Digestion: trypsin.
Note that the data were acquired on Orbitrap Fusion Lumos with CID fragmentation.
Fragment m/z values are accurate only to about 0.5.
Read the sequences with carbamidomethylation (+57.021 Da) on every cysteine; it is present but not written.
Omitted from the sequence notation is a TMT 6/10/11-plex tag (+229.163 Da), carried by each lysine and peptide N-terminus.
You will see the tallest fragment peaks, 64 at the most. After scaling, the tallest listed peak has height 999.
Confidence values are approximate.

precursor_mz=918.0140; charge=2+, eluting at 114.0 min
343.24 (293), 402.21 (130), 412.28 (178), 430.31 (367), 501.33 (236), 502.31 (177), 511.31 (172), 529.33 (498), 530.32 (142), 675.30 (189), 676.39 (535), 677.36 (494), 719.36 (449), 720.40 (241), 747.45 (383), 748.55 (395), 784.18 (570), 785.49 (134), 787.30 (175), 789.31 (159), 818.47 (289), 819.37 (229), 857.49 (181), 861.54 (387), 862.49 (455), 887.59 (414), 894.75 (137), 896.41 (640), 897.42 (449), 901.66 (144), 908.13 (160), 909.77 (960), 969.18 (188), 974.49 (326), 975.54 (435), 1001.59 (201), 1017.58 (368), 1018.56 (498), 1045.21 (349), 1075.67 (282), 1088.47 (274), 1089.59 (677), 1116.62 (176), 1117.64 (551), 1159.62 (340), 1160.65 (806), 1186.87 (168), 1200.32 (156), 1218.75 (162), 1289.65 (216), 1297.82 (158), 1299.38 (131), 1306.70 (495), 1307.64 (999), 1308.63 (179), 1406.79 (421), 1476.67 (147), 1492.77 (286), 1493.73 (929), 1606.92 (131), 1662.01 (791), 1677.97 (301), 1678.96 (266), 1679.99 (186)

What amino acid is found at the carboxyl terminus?
Arginine, R.

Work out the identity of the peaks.
y6+ = 719.36, y7+ +V = 818.47, y9+ +GV = 974.49, y10+ +N = 1088.47, y11+ +A = 1159.62, y12+ +F = 1306.70, y14+ +SV = 1492.77, b1+ +L = 343.24, b2+ +S = 430.31, b3+ +V = 529.33, b4+ +F = 676.39, b5+ +A = 747.45, b6+ +N = 861.54, b8+ +GV = 1017.58, b9+ +V = 1116.62, y12-NH3+ = 1289.65, b2-H2O+ = 412.28, b3-H2O+ = 511.31, a2+ = 402.21, a3+ = 501.33, b3+ iso1 = 530.32, y6+ iso1 = 720.40

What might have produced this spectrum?
LSVFANGVVTSIQDR, probability 0.99

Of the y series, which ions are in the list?
y6, y7, y9, y10, y11, y12 and y14.

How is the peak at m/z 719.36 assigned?
That peak, m/z 719.36, is y6+: the last 6 residues (TSIQDR), charge 1+.

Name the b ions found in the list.
b1, b2, b3, b4, b5, b6, b8 and b9.